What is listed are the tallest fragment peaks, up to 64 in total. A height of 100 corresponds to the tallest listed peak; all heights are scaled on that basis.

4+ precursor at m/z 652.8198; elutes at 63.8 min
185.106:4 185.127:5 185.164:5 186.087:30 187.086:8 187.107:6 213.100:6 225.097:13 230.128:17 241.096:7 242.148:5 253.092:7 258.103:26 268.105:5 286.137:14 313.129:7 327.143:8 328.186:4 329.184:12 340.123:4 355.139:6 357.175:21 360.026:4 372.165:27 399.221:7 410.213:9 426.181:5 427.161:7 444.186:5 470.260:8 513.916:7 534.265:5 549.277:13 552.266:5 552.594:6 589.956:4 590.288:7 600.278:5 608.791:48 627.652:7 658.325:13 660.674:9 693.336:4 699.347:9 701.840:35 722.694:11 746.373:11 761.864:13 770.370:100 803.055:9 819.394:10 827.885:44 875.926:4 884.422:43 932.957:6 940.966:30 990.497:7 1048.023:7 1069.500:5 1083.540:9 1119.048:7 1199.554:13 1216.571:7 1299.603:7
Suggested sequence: NAWAADVIIDHSVPGNENRPNYR (firm)
Modified residues: none
Mass error: -3.0 ppm
Bond coverage: 14 of 22
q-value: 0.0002
Protein match: Plastocyanin-like domain-containing protein (NITMOv2_3660, A0A0K2GHG0)
Position in protein: 1400-1422
Organism: Nitrospira moscoviensis
Measured neutral mass: 2607.250 Da
Peak annotations:
- y4+, 549.277
- y6++, 410.213
- y10+, 1216.571
- y10++, 608.791
- y11++, 658.325
- y12++, 701.840
- y13++, 770.370
- y13+++, 513.916
- y14++, 827.885
- y14+++, 552.266
- y15++, 884.422
- y15+++, 589.956
- y16++, 940.966
- y16+++, 627.652
- y17++, 990.497
- y17+++, 660.674
- y18++, 1048.023
- y19++, 1083.540
- y19+++, 722.694
- y20++, 1119.048
- y20+++, 746.373
- b2+, 186.087
- b3+, 372.165
- y10-NH3+, 1199.554
- y10-NH3++, 600.278
- y12-NH3++, 693.336
- y13-NH3++, 761.864
- y15-NH3++, 875.926
- b3-NH3+, 355.139
- b4-NH3+, 426.181
- internal SV, 187.107
- internal HS, 225.097
- internal DH, 253.092
- internal ADV, 286.137
- internal DVI, 328.186
- internal DHS, 340.123
- internal AADV, 357.175
- internal ADVI, 399.221
- internal WAAD, 444.186
- y15+++ isotope, 590.288

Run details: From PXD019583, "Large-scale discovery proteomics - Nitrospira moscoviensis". In terms of species, the sample is from Nitrospira moscoviensis. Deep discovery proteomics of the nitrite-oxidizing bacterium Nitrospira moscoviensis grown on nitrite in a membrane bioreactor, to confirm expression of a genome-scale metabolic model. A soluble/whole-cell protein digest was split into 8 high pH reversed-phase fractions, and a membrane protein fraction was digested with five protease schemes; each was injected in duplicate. Sample details: run type: fraction series; strain: M-1; genome: NZ_CP011801.1; material: cells; medium: NOB mineral salts medium with nitrite; setting: membrane bioreactor, steady state; extract: soluble protein fraction, high pH reversed-phase fractionated; fraction: high pH fraction 5. Protein digestion was performed with trypsin. Instrument of acquisition: Q Exactive.